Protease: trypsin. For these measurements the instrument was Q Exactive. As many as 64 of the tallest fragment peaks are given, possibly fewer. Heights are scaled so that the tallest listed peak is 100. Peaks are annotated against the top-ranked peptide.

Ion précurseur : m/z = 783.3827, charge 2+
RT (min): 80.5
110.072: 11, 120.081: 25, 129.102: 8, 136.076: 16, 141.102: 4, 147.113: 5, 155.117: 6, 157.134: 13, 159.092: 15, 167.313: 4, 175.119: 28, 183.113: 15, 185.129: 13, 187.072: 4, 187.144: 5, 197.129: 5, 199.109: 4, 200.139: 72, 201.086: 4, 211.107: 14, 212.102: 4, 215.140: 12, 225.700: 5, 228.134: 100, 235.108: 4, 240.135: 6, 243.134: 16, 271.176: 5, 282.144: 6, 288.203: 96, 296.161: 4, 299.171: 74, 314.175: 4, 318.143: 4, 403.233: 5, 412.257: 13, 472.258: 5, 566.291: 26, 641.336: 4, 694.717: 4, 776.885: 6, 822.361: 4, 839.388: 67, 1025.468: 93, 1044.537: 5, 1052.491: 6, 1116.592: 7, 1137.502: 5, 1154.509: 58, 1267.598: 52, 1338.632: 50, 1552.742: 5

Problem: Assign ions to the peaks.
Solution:
mz,ion
175.119,y(1) +R
288.203,y(2) +I
403.233,y(3) +D
566.291,y(4) +Y
839.388,y(7) +GTD
1025.468,y(8) +W
1154.509,y(9) +E
1267.598,y(10) +L
1338.632,y(11) +A
228.134,b(2) +NL
299.171,b(3) +A
412.257,b(4) +L
822.361,y(7)-NH3
211.107,b(2)-NH3
282.144,b(3)-NH3
200.139,a(2)
271.176,a(3)
157.134,int(LA-CO)
185.129,int(LA)
215.140,int(LE-CO)
243.134,int(LE)
136.076,immonium Y
159.092,immonium W

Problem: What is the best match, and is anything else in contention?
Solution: NLALEWGTDYDIR
Probability: 0.99

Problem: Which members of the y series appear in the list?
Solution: y1, y2, y3, y4, y7, y8, y9, y10 and y11.